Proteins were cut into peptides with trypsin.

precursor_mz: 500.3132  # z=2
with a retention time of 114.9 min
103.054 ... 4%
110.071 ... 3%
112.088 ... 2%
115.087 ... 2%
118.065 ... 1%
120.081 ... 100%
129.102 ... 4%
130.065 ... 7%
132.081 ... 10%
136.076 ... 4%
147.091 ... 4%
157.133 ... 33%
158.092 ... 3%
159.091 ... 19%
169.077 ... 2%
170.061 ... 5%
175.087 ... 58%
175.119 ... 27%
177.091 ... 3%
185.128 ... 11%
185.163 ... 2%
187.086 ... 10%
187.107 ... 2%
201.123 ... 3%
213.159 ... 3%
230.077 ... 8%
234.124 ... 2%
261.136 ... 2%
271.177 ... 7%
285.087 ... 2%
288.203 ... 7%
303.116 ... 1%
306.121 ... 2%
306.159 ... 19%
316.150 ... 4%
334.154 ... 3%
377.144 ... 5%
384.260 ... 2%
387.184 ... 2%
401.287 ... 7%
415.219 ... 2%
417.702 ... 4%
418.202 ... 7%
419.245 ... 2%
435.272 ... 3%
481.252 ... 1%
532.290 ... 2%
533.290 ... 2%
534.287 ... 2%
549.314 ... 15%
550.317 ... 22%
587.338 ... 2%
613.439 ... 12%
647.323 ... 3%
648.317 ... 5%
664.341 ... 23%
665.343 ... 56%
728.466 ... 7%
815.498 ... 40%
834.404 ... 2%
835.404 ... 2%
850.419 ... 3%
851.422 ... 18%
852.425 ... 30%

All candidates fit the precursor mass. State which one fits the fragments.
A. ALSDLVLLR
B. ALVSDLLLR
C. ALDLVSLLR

ALSDLVLLR, choice A. Matched b and y ions per candidate: 8 for A, 5 for B and 5 for C.

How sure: 99%
Peak assignments:
| m/z | ion |
|---|---|
| 112.088 | imm R-NH3 |
| 157.133 | a2 |
| 158.092 | y1-NH3 |
| 175.119 | y1 |
| 185.128 | b2 |
| 271.177 | y2-NH3 |
| 288.203 | y2 |
| 316.150 | internal-LSD |
| 384.260 | y3-NH3 |
| 387.184 | b4 |
| 401.287 | y3 |
| 415.219 | internal-SDLV |
| 613.439 | y5 |
| 728.466 | y6 |
| 815.498 | y7 |
Looks chimeric with: FWDNFLR (2+), giving b2 334.154, y3 435.272, y4 549.314, y5 664.341, y6 850.419